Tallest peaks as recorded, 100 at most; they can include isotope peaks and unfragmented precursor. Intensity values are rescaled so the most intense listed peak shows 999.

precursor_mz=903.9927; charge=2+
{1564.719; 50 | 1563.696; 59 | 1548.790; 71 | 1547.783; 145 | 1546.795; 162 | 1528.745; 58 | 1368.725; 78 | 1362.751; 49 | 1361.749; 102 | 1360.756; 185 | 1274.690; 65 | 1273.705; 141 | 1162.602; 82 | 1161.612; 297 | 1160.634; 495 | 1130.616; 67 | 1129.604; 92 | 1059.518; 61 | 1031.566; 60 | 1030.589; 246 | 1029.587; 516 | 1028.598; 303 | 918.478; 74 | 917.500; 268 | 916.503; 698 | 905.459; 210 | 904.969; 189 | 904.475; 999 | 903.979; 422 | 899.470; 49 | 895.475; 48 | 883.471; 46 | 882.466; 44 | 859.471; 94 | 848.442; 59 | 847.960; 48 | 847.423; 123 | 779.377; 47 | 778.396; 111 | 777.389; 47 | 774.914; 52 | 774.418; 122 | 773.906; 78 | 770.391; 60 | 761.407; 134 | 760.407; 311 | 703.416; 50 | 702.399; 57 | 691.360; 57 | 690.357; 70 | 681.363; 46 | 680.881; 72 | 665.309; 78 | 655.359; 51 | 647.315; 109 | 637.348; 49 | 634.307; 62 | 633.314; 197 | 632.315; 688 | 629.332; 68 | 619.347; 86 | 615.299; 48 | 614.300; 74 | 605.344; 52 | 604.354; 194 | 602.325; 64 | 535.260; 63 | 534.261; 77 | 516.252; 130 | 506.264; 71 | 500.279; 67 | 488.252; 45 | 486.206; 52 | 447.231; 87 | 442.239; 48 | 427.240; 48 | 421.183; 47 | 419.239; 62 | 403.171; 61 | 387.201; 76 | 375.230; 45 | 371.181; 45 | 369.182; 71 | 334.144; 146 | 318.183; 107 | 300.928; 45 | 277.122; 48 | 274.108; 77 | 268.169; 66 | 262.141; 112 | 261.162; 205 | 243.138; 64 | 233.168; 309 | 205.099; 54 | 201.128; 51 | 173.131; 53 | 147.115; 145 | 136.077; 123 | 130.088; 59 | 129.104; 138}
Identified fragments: 147.115 y1+ +K | 262.141 y2+ +D | 375.230 y3+ +I | 632.315 y5+ +PC(+57.02) | 760.407 y6+ +K | 859.471 y7+ +V | 916.503 y8+ +G | 1029.587 y9+ +I | 1160.634 y10+ +M | 1273.705 y11+ +I | 637.348 y11++ | 1360.756 y12+ +S | 680.881 y12++ | 1546.795 y14+ +GE | 773.906 y14++ | 847.423 y15++ +F | 261.162 b2+ +IF | 318.183 b3+ +G | 447.231 b4+ +E | 534.261 b5+ +S | 778.396 b7+ +IM | 129.104 y1-H2O+ | 130.088 y1-NH3+ | 614.300 y5-H2O+ | 899.470 y8-NH3+ | 516.252 b5-H2O+ | 629.332 b6-H2O+ | 233.168 a2+ | 506.264 a5+ | 205.099 int FG | 274.108 int GES | 334.144 int FGE | 371.181 int PC(+57.02)I | 486.206 int PC(+57.02)ID | 615.299 y5-H2O+ isotope | 633.314 y5+ isotope | 761.407 y6+ isotope | 917.500 y8+ isotope | 1030.589 y9+ isotope | 1361.749 y12+ isotope | 1362.751 y12+ 2nd isotope
Peptide call: IFGESIMIGVKPC(+57.02)IDK (99%)
PTMs: carbamidomethylation on C13
Chemical formula: C81H135N19O23S2
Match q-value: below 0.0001
Protein: Nucleoporin NUP35 (NUP35, Q8NFH5)
Organism: Homo sapiens
Observed mass: 1805.971 Da
Order not shown by the fragments: P12-C13

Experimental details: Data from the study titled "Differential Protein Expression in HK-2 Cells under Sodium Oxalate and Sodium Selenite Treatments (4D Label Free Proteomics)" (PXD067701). The sample was taken from Homo sapiens. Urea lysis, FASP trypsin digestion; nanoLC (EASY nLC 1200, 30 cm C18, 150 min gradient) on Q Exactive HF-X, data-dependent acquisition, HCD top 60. Experimental condition: strain: HK-2; material: cells; treatment: sodium oxalate. The peptides come from proteins digested with trypsin. These are HCD spectra.